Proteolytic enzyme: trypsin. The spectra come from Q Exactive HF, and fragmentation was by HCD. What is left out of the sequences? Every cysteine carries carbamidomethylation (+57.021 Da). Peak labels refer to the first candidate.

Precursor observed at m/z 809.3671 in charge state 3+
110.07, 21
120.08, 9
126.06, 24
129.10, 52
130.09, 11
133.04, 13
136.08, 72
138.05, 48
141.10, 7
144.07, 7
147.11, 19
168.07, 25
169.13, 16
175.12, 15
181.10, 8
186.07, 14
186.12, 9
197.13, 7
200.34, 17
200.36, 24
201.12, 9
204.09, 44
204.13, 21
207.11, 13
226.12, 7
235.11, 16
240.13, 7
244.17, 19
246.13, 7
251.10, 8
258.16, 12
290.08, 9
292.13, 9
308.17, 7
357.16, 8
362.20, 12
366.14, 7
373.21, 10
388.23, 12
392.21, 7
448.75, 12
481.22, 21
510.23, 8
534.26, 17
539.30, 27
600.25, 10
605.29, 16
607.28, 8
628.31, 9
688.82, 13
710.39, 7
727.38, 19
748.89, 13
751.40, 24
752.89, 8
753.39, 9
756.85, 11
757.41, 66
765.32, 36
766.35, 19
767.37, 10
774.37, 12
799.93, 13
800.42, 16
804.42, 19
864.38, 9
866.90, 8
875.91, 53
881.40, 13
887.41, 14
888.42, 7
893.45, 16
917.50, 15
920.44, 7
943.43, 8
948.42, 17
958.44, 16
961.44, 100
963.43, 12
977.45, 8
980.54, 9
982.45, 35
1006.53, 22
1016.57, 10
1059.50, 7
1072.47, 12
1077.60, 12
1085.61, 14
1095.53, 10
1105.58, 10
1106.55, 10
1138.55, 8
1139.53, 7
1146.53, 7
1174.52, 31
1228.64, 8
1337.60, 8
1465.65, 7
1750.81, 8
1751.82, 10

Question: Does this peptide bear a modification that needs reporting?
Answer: No, there is none to report.

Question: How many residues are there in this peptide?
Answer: Residues: 22.

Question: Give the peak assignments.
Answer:
  147.11 y1 +K
  204.13 y2 +G
  362.20 y4 +GT
  534.26 y6 +GD
  605.29 y7 +A
  765.32 y8 +C
  864.38 y9 +V
  961.44 y10 +P
  481.22 y10++
  628.31 b5
  727.38 b6 +V
  887.41 b7 +C
  958.44 b8 +A
  1059.50 b9 +T
  1174.52 b10 +D
  1337.60 b11 +Y
  1465.65 b12 +Q
  129.10 y1-H2O
  130.09 y1-NH3
  186.12 y2-H2O
  943.43 y10-H2O
  1072.47 y11-NH3
  1146.53 a10
  357.16 internal PVC
  133.04 imm C(cam)
  136.08 imm Y

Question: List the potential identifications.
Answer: KPCLEVCATDYQPVCAGDGTGK
Match confidence: confident, 99%

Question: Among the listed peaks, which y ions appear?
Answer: y1, y2, y4, y6, y7, y8, y9 and y10.

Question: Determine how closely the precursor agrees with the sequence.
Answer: That is an error of +3.4 ppm, since the calculated m/z is 809.3643.

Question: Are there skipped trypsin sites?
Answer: There are none.

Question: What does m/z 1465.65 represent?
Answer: The annotation at m/z 1465.65 is b12, which stands for the first 12 residues (KPCLEVCATDYQ), charge 1+.